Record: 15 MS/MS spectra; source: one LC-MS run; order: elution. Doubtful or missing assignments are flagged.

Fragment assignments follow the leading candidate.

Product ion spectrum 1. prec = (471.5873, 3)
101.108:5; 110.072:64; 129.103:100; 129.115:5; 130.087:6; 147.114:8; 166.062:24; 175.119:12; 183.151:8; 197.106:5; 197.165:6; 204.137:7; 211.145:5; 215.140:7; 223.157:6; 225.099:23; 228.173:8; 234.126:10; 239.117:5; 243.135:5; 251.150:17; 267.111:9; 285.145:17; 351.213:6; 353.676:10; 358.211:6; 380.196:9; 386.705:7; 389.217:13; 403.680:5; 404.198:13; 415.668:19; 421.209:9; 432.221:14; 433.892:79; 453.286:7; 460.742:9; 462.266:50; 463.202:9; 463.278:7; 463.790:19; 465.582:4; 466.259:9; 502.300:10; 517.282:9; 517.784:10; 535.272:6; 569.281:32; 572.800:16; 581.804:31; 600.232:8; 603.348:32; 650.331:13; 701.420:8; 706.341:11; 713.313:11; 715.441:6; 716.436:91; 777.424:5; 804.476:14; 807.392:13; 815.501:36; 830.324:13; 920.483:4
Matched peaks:
175.119 → y1
432.221 → y3
569.281 → y4
285.145 → y4++
706.341 → y5
353.676 → y5++
807.392 → y6
404.198 → y6++
460.742 → y7++
517.282 → y8++
581.804 → y9++
650.331 → y10++
433.892 → y10+++
251.150 → b2
380.196 → b3
572.800 → y9-H2O++
223.157 → a2
465.582 → parent-H2O+++
110.072 → Imm-H
129.115 → Imm-R
517.784 → y8++ M+1
Peptide call: IHELLTHHQER (confidence 99%)
Formula: C61H97N21O18
Share of listed intensity explained: 38%
Probably co-isolated: KVITIGQGK, charge 2, m/z 472.30; its peaks: y1 147.114, y2 204.137, b2 228.173, y4 389.217, y5 502.300, y6 603.348, y7 716.436, y8 815.501

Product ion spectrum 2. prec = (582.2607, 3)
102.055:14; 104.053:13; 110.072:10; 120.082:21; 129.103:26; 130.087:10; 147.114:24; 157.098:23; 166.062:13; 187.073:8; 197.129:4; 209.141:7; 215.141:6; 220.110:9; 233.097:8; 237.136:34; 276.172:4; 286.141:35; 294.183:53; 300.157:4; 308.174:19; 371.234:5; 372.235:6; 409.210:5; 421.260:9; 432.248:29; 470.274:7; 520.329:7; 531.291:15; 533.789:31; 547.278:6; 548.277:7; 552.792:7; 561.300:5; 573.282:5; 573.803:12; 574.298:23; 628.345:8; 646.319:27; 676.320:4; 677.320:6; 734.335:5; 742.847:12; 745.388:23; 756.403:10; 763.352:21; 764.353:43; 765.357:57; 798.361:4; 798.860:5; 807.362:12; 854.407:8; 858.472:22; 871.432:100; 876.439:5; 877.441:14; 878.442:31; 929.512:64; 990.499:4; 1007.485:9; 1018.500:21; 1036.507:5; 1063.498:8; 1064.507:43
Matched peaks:
147.114 → y1
742.847 → y12++
807.362 → y13++
129.103 → y1-H2O
130.087 → y1-NH3
677.320 → y11-NH3++
734.335 → y12-NH3++
798.361 → y13-H2O++
798.860 → y13-NH3++
233.097 → a2
102.055 → Imm-E
104.053 → Imm-M
110.072 → Imm-H
120.082 → Imm-F
Peptide call: MENTREESFYSHSK (confidence 60%)
Probably co-isolated: RLAEGTQDFK, charge 2, m/z 582.81; its peaks: y2 294.183, y3 409.210, b4 470.274, b6 628.345, b7 756.403, b8 871.432, b9 1018.500

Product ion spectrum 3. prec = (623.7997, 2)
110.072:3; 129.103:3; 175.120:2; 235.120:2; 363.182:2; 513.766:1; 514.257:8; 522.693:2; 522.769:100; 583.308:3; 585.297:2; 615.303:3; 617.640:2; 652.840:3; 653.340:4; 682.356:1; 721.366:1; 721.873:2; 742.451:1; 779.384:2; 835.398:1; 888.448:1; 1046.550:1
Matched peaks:
175.120 → y1
363.182 → y3
522.769 → y9++
513.766 → y9-H2O++
514.257 → y9-NH3++
682.356 → int. PGLREE
Peptide call: SDPGLREEMGR (confidence 75%)

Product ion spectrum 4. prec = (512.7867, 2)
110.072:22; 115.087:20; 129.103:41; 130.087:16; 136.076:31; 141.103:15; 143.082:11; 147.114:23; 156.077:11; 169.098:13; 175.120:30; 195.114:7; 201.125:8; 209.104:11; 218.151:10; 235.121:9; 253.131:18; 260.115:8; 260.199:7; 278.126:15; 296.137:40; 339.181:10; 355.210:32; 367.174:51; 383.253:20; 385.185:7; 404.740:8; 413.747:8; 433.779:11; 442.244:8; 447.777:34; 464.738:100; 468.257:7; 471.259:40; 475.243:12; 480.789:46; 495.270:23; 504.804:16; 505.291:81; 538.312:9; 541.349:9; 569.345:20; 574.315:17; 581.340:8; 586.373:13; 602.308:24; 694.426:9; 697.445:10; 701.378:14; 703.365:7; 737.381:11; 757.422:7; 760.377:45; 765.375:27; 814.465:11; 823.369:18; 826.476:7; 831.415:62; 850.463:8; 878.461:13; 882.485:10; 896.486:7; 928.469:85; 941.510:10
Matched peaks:
147.114 → y1
468.257 → y4
581.340 → y5
694.426 → y6
882.485 → y8
143.082 → b2
878.461 → b9
129.103 → y1-H2O
130.087 → y1-NH3
115.087 → a2
850.463 → a9
110.072 → Imm-H
Peptide call: AAGMLISPHK (confidence 85%)
Formula: C45H77N13O12S
Share of listed intensity explained: 14%

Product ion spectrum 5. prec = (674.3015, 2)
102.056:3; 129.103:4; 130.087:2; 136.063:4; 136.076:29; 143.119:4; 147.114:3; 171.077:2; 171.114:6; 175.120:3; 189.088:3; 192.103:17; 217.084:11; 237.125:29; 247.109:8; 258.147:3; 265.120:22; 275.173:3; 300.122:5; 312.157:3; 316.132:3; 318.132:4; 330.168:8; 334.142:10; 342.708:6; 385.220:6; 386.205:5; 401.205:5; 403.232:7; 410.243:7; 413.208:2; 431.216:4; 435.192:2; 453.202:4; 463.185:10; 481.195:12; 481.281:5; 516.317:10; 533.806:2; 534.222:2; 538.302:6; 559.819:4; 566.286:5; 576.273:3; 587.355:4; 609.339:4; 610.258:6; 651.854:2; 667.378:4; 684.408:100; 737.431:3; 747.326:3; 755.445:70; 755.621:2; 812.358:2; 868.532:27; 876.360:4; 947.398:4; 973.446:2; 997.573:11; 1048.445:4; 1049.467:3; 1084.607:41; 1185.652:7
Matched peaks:
175.120 → y1
876.360 → y6
947.398 → y7
1048.445 → y8
171.114 → b2
401.205 → b4
812.358 → y6-CH4SO
143.119 → a2
102.056 → Imm-E
136.076 → Imm-Y
Peptide call: VAETAEDM(+15.99)FYR (confidence 90%)
Formula: C58H86N14O21S
Share of listed intensity explained: 10%
Probably co-isolated: YTSEIAPALQQK, charge 2, m/z 674.86; its peaks: y1 147.114, b2 265.120, y2 275.173, y3 403.232, b4 481.195, y4 516.317, y5 587.355, y6 684.408, y7 755.445, y8 868.532, y9 997.573, y10 1084.607, y11 1185.652

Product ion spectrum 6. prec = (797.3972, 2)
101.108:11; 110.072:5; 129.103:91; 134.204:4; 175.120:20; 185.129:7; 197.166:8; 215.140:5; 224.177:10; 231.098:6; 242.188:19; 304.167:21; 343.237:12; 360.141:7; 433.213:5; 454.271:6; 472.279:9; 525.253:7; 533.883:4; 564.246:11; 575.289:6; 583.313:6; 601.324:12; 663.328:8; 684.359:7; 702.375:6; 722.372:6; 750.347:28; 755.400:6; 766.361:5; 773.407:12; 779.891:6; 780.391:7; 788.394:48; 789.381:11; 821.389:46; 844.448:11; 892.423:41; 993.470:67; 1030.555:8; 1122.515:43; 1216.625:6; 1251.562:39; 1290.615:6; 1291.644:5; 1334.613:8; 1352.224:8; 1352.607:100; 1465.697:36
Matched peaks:
175.120 → y1
304.167 → y2
433.213 → y3
564.246 → y4
663.328 → y5
750.347 → y6
821.389 → y7
892.423 → y8
993.470 → y9
1122.515 → y10
1251.562 → y11
1352.607 → y12
1465.697 → y13
242.188 → b2
343.237 → b3
472.279 → b4
601.324 → b5
702.375 → b6
773.407 → b7
844.448 → b8
1030.555 → b10
1290.615 → b12
1334.613 → y12-H2O
224.177 → b2-H2O
454.271 → b4-H2O
583.313 → b5-H2O
684.359 → b6-H2O
755.400 → b7-H2O
101.108 → a1
788.394 → parent-H2O++
215.140 → int. LT
231.098 → int. TE
360.141 → int. TEE
Peptide call: KLTEETAASVMEER (confidence 99%)
Formula: C65H112N18O26S
Share of listed intensity explained: 79%

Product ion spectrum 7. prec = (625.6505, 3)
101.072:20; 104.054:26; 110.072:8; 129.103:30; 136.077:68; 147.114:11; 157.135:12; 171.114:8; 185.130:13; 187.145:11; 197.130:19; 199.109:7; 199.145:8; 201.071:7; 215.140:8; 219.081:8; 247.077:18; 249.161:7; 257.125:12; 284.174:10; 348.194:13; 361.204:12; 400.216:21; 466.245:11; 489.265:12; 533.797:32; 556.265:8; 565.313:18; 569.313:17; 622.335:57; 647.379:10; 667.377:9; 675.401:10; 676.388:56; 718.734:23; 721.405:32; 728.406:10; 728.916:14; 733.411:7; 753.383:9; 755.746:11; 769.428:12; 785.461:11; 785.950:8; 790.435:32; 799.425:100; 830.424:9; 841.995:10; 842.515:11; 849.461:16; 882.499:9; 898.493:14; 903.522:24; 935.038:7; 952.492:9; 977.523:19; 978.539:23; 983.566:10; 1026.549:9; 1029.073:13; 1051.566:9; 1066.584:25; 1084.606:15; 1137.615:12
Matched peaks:
147.114 → y1
284.174 → y2
769.428 → y6
983.566 → y8
1084.606 → y9
676.388 → y12++
733.411 → y13++
247.077 → b2
129.103 → y1-H2O
533.797 → y9-H2O++
667.377 → y12-H2O++
219.081 → a2
104.054 → Imm-M
110.072 → Imm-H
136.077 → Imm-Y
Peptide call: MDYNPGLTTIDEKIHK (confidence 99%)
Formula: C82H131N21O27S
Share of listed intensity explained: 29%

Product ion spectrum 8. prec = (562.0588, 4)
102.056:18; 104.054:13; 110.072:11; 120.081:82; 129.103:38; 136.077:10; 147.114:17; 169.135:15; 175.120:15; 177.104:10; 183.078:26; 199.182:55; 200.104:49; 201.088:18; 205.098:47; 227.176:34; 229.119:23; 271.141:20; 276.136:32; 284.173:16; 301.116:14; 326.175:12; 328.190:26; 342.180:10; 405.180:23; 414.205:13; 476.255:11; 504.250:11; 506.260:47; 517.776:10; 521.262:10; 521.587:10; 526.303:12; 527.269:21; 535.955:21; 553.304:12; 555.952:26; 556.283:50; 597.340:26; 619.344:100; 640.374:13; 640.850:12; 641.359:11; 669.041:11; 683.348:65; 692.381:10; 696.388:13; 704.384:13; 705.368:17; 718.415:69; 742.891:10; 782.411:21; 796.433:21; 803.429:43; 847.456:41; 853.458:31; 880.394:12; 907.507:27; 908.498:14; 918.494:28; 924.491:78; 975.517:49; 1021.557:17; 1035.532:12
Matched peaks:
147.114 → y1
284.173 → y2
526.303 → y4
597.340 → y5
907.507 → y8
1021.557 → y9
640.850 → y11++
705.368 → y12++
803.429 → y14++
535.955 → y14+++
227.176 → b2
640.374 → b6
129.103 → y1-H2O
908.498 → b17-NH3++
199.182 → a2
301.116 → int. NGE
326.175 → int. EPV
102.056 → Imm-E
104.054 → Imm-M
110.072 → Imm-H
Peptide call: ILINGEPVEMKNPNVAIEHK (confidence 99%)
Formula: C99H165N27O30S
Share of listed intensity explained: 26%
Probably co-isolated: FGAEVLETTR, charge 2, m/z 561.79; its peaks: y1 175.120, b2 205.098, b3 276.136, b4 405.180, b5 504.250, y4 506.260, y5 619.344, y6 718.415, y7 847.456, y8 918.494, y9 975.517

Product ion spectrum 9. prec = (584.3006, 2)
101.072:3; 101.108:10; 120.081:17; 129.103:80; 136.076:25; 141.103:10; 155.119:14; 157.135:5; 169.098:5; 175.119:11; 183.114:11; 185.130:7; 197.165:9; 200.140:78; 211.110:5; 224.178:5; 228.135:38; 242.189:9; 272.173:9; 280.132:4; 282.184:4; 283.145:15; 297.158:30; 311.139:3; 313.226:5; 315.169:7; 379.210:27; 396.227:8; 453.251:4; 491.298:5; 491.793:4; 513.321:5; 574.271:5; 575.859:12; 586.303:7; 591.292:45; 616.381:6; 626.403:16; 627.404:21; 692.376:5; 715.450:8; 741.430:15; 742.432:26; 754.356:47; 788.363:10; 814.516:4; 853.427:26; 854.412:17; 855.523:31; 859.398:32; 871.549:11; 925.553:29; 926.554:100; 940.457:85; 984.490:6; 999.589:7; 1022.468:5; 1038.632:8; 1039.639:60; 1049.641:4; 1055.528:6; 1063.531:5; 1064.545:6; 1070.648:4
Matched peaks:
175.119 → y1
379.210 → y3
591.292 → y5
754.356 → y6
853.427 → y7
940.457 → y8
228.135 → b2
315.169 → b3
574.271 → y5-NH3
211.110 → b2-NH3
297.158 → b3-H2O
396.227 → b4-H2O
200.140 → a2
120.081 → Imm-F
136.076 → Imm-Y
Peptide call: NLSVYPDFGR (confidence 99%)
Formula: C53H78N14O16
Share of listed intensity explained: 40%
Probably co-isolated: KLALDLQIPR, charge 2, m/z 583.87; its peaks: b2 242.189, y2 272.173, b3 313.226, y4 513.321, y5 626.403, y6 741.430, y8 925.553, y9 1038.632

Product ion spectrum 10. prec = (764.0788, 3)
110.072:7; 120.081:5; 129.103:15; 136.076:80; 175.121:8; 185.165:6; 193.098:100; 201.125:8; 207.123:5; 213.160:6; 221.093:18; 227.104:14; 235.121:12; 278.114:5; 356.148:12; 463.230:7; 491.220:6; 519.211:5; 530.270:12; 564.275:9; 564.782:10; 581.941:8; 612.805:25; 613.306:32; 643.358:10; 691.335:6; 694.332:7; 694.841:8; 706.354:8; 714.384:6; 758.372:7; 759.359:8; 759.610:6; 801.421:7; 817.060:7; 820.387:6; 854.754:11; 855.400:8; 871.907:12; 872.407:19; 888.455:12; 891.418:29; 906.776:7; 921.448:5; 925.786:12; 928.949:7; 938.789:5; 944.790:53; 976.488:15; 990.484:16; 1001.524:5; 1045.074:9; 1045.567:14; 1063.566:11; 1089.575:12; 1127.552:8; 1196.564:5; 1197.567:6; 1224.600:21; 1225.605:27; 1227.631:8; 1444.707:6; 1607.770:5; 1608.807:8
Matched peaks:
175.121 → y1
530.270 → y5
643.358 → y6
714.384 → y7
801.421 → y8
888.455 → y9
1001.524 → y10
1227.631 → y12
213.160 → b2
1063.566 → b9
1045.567 → b9-H2O
185.165 → a2
136.076 → Imm-Y
Peptide call: VIETSKEYLPEISSALSGNPR (confidence 90%)
Formula: C100H164N26O35
Share of listed intensity explained: 22%
Probably co-isolated: GYGGGVIGRYTDLPEEYPHVAEFHTMR, charge 4, m/z 763.62; its peaks: b2 221.093, b3 278.114, y5 691.335, y7 891.418, y8 990.484, b12 1196.564, y10 1224.600

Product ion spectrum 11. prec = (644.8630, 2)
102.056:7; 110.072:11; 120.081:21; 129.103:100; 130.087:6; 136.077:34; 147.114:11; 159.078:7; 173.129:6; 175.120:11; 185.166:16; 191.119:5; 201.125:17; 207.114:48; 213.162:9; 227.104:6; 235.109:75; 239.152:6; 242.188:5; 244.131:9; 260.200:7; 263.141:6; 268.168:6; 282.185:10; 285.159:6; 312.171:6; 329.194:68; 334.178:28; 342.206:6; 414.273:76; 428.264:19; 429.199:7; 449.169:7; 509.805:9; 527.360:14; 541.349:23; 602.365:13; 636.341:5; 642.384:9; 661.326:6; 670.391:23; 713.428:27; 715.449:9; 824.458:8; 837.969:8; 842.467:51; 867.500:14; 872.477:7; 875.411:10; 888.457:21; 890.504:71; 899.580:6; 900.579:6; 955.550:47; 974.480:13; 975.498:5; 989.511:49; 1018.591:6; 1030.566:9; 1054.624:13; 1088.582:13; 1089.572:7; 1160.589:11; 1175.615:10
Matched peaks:
147.114 → y1
260.200 → y2
414.273 → y4
527.360 → y5
642.384 → y6
713.428 → y7
842.467 → y8
955.550 → y9
1054.624 → y10
235.109 → b2
334.178 → b3
129.103 → y1-H2O
130.087 → y1-NH3
242.188 → y2-H2O
824.458 → y8-H2O
207.114 → a2
268.168 → int. IPG
342.206 → int. VLE
429.199 → int. LEAD
102.056 → Imm-E
136.077 → Imm-Y
Peptide call: AYVLEADIPGIK (confidence 99%)
Formula: C60H97N13O18
Share of listed intensity explained: 49%

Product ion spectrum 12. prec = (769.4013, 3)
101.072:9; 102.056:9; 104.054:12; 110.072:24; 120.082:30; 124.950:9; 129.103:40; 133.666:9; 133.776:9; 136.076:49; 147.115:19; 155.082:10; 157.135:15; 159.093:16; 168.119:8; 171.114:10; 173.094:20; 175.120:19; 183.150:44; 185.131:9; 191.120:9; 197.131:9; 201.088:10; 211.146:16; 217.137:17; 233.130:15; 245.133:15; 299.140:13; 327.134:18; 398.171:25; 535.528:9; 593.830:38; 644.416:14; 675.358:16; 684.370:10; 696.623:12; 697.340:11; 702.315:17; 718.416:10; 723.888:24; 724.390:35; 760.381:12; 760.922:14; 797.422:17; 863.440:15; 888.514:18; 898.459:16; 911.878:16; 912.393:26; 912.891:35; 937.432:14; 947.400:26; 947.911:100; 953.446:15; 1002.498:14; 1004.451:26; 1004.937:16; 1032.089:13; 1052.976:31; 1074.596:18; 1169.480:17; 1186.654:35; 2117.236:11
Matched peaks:
175.120 → y1
718.416 → y6
1186.654 → y11
593.830 → y11++
675.358 → y12++
723.888 → y13++
797.422 → y14++
898.459 → y16++
327.134 → b2
398.171 → b3
299.140 → a2
104.054 → Imm-M
110.072 → Imm-H
120.082 → Imm-F
136.076 → Imm-Y
724.390 → y13++ M+1
Peptide call: YYALAMFPYPSGNLHIGHVR (confidence 90%)
Formula: C109H156N28O26S
Share of listed intensity explained: 31%

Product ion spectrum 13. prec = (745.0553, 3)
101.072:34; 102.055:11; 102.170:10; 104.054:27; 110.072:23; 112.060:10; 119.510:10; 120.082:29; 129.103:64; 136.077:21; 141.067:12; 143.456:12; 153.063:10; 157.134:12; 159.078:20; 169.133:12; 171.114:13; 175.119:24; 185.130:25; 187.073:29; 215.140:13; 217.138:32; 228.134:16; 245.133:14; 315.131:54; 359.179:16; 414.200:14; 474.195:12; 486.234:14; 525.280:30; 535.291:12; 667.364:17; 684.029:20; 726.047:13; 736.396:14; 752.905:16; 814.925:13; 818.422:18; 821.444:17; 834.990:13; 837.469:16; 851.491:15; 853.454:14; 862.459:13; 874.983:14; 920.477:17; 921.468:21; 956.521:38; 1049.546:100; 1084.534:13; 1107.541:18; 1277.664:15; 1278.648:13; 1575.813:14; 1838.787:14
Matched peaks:
667.364 → y5
837.469 → y7
1049.546 → y9
525.280 → y9++
1277.664 → y11
752.905 → y13++
818.422 → y14++
726.047 → y19+++
187.073 → b2
315.131 → b3
414.200 → b4
129.103 → y1-H2O
159.078 → a2
359.179 → int. LMN
101.072 → Imm-Q
102.055 → Imm-E
104.054 → Imm-M
120.082 → Imm-F
Peptide call: GEQVALMNLDIPDGLMNKFK (confidence 90%)
Formula: C98H161N25O30S2
Share of listed intensity explained: 47%

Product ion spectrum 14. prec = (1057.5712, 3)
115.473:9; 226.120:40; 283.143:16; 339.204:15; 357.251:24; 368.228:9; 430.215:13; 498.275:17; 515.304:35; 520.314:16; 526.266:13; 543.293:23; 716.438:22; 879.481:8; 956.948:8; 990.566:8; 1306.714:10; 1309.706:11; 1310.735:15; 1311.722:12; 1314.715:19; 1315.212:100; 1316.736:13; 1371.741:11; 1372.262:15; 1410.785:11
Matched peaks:
357.251 → y3
520.314 → y4
716.438 → y6
879.481 → y7
1309.706 → y11
1410.785 → y12
1314.715 → y23++
430.215 → b4
543.293 → b5
526.266 → b5-NH3
1306.714 → b13-NH3
515.304 → a5
283.143 → int. GPQ
339.204 → int. PQL
Peptide call: FGPQLPVAALLSENHWTPYAVYPVYPLK (confidence 90%)
Formula: C155H224N34O38
Share of listed intensity explained: 48%

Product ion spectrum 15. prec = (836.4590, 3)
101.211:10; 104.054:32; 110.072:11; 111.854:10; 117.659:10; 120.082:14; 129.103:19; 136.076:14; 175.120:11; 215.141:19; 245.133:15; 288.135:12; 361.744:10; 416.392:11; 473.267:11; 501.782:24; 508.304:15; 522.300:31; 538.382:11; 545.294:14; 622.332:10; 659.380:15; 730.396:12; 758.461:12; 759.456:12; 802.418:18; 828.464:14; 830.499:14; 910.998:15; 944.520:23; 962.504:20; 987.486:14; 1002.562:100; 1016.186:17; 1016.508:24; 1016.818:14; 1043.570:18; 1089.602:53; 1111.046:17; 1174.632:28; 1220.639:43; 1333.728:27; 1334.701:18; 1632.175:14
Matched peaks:
175.120 → y1
659.380 → y5
1002.562 → y8
501.782 → y8++
1089.602 → y9
545.294 → y9++
1220.639 → y10
1333.728 → y11
215.141 → b2
944.520 → b9
1043.570 → b10
522.300 → b10++
1174.632 → b11
245.133 → int. ML
104.054 → Imm-M
120.082 → Imm-F
Peptide call: LTSKPFGVNVMLMSPFVEEIIR (confidence 90%)
Formula: C115H187N27O31S2
Share of listed intensity explained: 55%

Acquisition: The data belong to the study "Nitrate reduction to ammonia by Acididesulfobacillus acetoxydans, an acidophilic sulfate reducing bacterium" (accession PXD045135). Sample source (organism): Acididesulfobacillus acetoxydans. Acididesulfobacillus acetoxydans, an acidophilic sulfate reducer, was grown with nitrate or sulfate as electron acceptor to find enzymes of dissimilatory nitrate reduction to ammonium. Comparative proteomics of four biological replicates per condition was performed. Sample details: strain: DSM 29876; material: cells; medium: anoxic basal medium with glycerol and yeast extract; time: mid-exponential phase; treatment: nitrate as electron acceptor (20 mM nitrate). The digestion used trypsin. Instrument: Orbitrap Exploris 480 (fragmentation by HCD).